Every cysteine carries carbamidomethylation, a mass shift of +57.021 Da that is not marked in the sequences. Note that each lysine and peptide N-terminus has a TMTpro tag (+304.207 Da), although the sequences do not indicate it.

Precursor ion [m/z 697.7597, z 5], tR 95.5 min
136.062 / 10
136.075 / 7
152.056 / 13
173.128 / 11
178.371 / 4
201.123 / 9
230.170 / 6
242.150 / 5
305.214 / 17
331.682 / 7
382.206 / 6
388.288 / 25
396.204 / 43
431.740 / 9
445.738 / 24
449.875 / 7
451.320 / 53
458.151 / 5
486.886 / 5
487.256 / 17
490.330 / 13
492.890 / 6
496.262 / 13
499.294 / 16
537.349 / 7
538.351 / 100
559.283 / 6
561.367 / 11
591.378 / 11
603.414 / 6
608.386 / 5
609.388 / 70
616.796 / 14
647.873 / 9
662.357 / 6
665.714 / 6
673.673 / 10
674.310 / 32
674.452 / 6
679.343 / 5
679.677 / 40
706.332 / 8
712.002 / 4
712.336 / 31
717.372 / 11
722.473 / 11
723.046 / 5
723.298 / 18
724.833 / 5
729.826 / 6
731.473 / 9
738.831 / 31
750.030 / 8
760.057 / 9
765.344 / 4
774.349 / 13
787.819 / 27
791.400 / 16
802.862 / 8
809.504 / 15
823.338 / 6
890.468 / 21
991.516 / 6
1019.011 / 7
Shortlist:
  GHYEVTGS(ph)DDEAGKLQGSGVSLASK: probable, 95%
Modified residues: phosphorylation on S8
Molecular formula: C128[13C]21H242N33[15N]6O53P
Theoretical neutral mass: 3483.7704 Da
Precursor mass error: -2.4 ppm
Intensity explained: 76%
Bond coverage: 15 of 24
Protein: AHNAK nucleoprotein (Ahnak, E9Q616)
Taxon: Mus musculus
Order taken from the database: G1-H2, G7-D10, G13-K14, Q16-V20
Peak assignments: 451.320 = y(1) | 538.351 = y(2) | 609.388 = y(3) | 722.473 = y(4) | 809.504 = y(5) | 499.294 = b(2) | 662.357 = b(3) | 331.682 = b(3)^2+ | 791.400 = b(4) | 396.204 = b(4)^2+ | 890.468 = b(5) | 445.738 = b(5)^2+ | 991.516 = b(6) | 496.262 = b(6)^2+ | 723.298 = b(10)^2+ | 787.819 = b(11)^2+ | 823.338 = b(12)^2+ | 712.336 = b(14)^3+ | 750.030 = b(15)^3+ | 591.378 = y(3)-H2O | 487.256 = b(6)-H2O^2+ | 559.283 = b(8)-H3PO4^2+ | 616.796 = b(9)-H3PO4^2+ | 674.310 = b(10)-H3PO4^2+ | 738.831 = b(11)-H3PO4^2+ | 774.349 = b(12)-H3PO4^2+ | 802.862 = b(13)-H3PO4^2+ | 1019.011 = b(14)-H3PO4^2+ | 173.128 = internal-VT-CO | 201.123 = internal-VT | 242.150 = internal-LQ | 490.330 = internal-GK | 561.367 = internal-AGK | 603.414 = internal-GKL | 674.452 = internal-KLQ | 731.473 = internal-GKLQ | 136.075 = Y immonium | 305.214 = cleaved tag

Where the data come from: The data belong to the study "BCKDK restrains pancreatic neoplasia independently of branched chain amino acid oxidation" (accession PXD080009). The sample under study is from Mus musculus. Sample details: material: pancreas tissue; extract: phosphopeptide enrichment (Fe-NTA). Cleaved with trypsin. Which instrument and fragmentation? Orbitrap Fusion Lumos and HCD.